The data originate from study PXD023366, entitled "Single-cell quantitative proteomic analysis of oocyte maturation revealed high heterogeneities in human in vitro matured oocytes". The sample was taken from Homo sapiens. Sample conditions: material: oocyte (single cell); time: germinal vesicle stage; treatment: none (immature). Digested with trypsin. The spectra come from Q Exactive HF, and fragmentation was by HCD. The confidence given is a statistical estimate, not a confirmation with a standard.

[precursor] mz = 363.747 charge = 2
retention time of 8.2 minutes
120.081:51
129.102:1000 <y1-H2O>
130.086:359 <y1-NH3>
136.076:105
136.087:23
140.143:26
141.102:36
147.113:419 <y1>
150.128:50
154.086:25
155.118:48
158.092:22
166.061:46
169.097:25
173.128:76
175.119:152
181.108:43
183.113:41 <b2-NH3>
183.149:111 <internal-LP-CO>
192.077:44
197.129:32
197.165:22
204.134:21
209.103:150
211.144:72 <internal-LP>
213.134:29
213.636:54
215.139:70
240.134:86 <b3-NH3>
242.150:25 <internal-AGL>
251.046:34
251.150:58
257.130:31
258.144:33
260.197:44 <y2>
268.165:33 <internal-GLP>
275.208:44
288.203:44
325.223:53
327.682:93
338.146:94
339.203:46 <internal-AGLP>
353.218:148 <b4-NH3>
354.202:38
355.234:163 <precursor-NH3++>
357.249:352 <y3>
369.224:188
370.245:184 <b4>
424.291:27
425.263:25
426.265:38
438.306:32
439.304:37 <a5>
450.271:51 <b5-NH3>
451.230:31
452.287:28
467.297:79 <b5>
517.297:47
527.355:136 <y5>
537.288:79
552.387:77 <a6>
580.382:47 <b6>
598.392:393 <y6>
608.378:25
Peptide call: KAGLPIK
Confidence: 99%
Runners-up: none
Calculated monoisotopic mass: 725.4800 Da; Matched intensity: 64%; Cleavages seen: 5 of 6; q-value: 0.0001; Protein match: Histone H1.8 (H1-8, Q8IZA3); Organism: Homo sapiens; Neutral mass: 725.479 Da; Residues the ladder does not order: G3-L4